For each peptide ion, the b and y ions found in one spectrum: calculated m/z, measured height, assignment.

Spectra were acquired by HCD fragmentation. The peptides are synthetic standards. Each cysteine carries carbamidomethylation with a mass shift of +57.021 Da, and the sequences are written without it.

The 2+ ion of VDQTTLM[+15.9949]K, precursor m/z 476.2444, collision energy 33
147.113; 35 = y1+
215.103; 64 = b2+
254.644; 6 = y4++
294.148; 100 = y2+
305.167; 2 = y5++
343.161; 13 = b3+
369.197; 2 = y6++
407.232; 50 = y3+
444.209; 2 = b4+
508.280; 62 = y4+
609.328; 84 = y5+
737.386; 44 = y6+
852.413; 99 = y7+

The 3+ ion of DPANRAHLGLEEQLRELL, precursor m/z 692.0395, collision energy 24
132.102; 30 = y1+
213.087; 5 = b2+
245.186; 15 = y2+
381.686; 100 = b7++
438.228; 95 = b8++
466.738; 60 = b9++
523.281; 80 = b10++
530.330; 25 = y4+
587.802; 80 = b11++
625.305; 15 = b6+
643.414; 30 = y5+
652.323; 45 = b12++
656.877; 30 = y11++
716.352; 35 = b13++
725.407; 10 = y12++
762.364; 50 = b7+
771.472; 30 = y6+
772.894; 20 = b14++
850.945; 10 = b15++
895.997; 10 = y15++
900.515; 50 = y7+
915.466; 30 = b16++
931.516; 20 = y16++
972.008; 25 = b17++
1029.557; 45 = y8+
1142.642; 10 = y9+
1199.663; 35 = y10+
1312.747; 10 = y11+

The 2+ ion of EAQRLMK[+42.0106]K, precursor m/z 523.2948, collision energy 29
147.113; 93 = y1+
201.087; 4 = b2+
317.218; 79 = y2+
423.255; 19 = y6++
448.259; 23 = y3+
450.242; 17 = b7++
458.773; 60 = y7++
485.247; 17 = b4+
561.343; 12 = y4+
598.331; 17 = b5+
717.444; 17 = y5+
729.371; 91 = b6+
845.503; 20 = y6+
899.477; 100 = b7+
916.540; 5 = y7+

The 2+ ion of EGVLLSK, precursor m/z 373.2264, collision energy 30
147.113; 33 = y1+
187.071; 6 = b2+
230.660; 5 = y4++
234.145; 100 = y2+
286.140; 2 = b3+
347.229; 68 = y3+
460.313; 45 = y4+
559.381; 6 = y5+
616.403; 6 = y6+

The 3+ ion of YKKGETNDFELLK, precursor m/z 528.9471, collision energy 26
147.113; 48 = y1+
260.197; 19 = y2+
292.166; 18 = b2+
325.200; 10 = y5++
373.281; 22 = y3+
382.713; 12 = y6++
411.211; 35 = b7++
468.725; 46 = b8++
502.324; 37 = y4+
542.259; 13 = b9++
606.780; 31 = b10++
647.338; 44 = y11++
649.392; 83 = y5+
663.322; 51 = b11++
707.372; 11 = b6+
711.385; 36 = y12++
719.864; 14 = b12++
764.419; 100 = y6+
936.442; 9 = b8+
1212.553; 6 = b10+

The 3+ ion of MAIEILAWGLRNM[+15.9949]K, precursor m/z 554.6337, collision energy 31
147.113; 7 = y1+
203.085; 83 = b2+
294.148; 3 = y2+
316.169; 14 = b3+
367.703; 2 = y6++
408.191; 1 = y3+
445.212; 8 = b4+
460.742; 16 = y7++
496.261; 27 = y8++
552.803; 54 = y9++
558.296; 2 = b5+
564.292; 8 = y4+
609.345; 67 = y10++
673.866; 100 = y11++
677.376; 7 = y5+
730.408; 89 = y12++
734.398; 58 = y6+
765.927; 59 = y13++
920.477; 36 = y7+
928.496; 5 = b8+
991.514; 35 = y8+
1104.598; 15 = y9+
1217.682; 5 = y10+

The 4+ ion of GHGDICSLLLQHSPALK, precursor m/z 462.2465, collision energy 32
147.113; 47 = y1+
195.088; 45 = b2+
252.109; 4 = b3+
260.197; 25 = y2+
326.692; 12 = y6++
331.234; 4 = y3+
367.136; 100 = b4+
390.722; 20 = y7++
428.287; 67 = y4+
447.264; 55 = y8++
480.220; 100 = b5+
503.806; 73 = y9++
515.319; 55 = y5+
560.348; 25 = y10++
603.864; 49 = y11++
640.251; 16 = b6+
652.378; 63 = y6+
683.879; 4 = y12++
727.283; 29 = b7+
780.436; 41 = y7+
840.367; 4 = b8+
893.520; 33 = y8+
1006.604; 10 = y9+

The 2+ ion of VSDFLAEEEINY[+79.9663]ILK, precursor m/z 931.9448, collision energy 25
147.113; 10 = y1+
187.108; 5 = b2+
260.197; 12 = y2+
302.135; 28 = b3+
373.281; 9 = y3+
449.203; 24 = b4+
562.287; 27 = b5+
616.311; 10 = y4+
633.324; 19 = b6+
651.305; 1 = y10++
707.847; 5 = y11++
730.354; 26 = y5+
762.367; 12 = b7+
781.381; 5 = y12++
843.438; 26 = y6+
891.409; 9 = b8+
972.480; 28 = y7+
1020.452; 8 = b9+
1101.523; 34 = y8+
1133.536; 4 = b10+
1230.565; 44 = y9+
1247.579; 1 = b11+
1301.602; 100 = y10+
1414.687; 24 = y11+
1490.609; 3 = b12+
1561.755; 2 = y12+